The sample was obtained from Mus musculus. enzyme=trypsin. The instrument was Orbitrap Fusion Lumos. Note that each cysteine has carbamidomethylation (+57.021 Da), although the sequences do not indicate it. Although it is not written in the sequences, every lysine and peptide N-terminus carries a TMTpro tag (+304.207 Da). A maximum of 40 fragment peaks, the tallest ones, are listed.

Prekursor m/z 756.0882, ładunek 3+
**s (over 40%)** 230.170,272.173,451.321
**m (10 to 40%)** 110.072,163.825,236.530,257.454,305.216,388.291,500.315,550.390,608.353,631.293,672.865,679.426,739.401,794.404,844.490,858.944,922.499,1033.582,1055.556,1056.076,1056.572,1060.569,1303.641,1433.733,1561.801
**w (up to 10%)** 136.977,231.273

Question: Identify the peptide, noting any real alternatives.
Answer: FKDSEENEEVK, near certain

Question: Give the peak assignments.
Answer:
305.216	intact tag
451.321	y1+
500.315	b3++
550.390	y2+
608.353	b5++
672.865	b6++
679.426	y3+
794.404	b8++
858.944	b9++
922.499	y5+